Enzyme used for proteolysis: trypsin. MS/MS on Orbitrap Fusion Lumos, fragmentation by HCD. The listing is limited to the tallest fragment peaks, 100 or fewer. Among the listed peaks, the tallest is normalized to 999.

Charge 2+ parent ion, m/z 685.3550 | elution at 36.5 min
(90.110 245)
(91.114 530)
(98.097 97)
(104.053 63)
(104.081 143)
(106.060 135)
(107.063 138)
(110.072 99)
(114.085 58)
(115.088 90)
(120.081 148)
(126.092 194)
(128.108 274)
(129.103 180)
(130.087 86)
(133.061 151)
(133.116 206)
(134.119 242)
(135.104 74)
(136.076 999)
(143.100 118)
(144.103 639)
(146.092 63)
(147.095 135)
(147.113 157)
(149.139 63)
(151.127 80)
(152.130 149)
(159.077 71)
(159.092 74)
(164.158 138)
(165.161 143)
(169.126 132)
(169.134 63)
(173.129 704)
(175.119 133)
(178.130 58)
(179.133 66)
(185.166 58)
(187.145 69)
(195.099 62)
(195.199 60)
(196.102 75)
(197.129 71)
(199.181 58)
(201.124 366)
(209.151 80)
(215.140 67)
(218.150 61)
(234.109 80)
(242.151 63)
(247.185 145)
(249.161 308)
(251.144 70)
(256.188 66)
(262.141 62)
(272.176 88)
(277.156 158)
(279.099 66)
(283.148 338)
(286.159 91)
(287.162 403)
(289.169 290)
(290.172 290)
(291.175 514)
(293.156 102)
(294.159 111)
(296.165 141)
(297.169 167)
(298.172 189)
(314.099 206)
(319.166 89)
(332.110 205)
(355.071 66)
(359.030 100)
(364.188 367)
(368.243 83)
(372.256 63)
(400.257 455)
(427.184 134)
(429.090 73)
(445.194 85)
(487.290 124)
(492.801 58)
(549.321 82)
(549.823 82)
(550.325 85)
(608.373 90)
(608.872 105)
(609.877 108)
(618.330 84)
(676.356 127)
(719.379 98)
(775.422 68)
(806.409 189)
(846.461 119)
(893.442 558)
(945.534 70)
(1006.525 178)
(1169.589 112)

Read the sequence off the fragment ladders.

The neutral mass is 1368.695 Da for the 2+ precursor at m/z 685.3550.

y ladder as read from the C-terminus, with water plus a proton (19.018) as the base:
y1 147.113: +128.095 = K
y? 400.257: +253.144 = possibly P + R (order not shown)
y? 487.290: +87.033 = S
y? 618.330: +131.040 = M
y? 719.379: +101.049 = T
y? 806.409: +87.030 = S
y? 893.442: +87.033 = S
y? 1006.525: +113.083 = L/I
y? 1169.589: +163.064 = Y
Whole peptide (MH+) minus the last y ion: 200.11 = possibly L/I + S, or T + V (order not shown)

b series, N-terminal residue first, counted from a proton (1.007):
b2 201.124: +200.117 = possibly L/I + S, or T + V (order not shown)
b3 364.188: +163.064 = Y

Putting the steps together: (200.117 Da)YLSSTMS(253.144 Da)K. This is not a full sequence. Mass does not tell L from I, so L stands for either.

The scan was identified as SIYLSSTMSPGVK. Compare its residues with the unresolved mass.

SI accounts for the 200.117 gap (calc. 200.116).
PGV accounts for the 253.144 gap (calc. 253.143).
The peptide's calculated mass is 1368.696 Da.

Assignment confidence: 99%
Annotated peaks: 104.053: M immonium; 129.103: y1-H2O; 130.087: y1-NH3; 136.076: Y immonium; 147.113: y1; 173.129: a2; 201.124: b2; 364.188: b3; 400.257: y4; 487.290: y5; 618.330: y6; 676.356: p-H2O++; 719.379: y7; 806.409: y8; 893.442: y9; 1006.525: y10; 1169.589: y11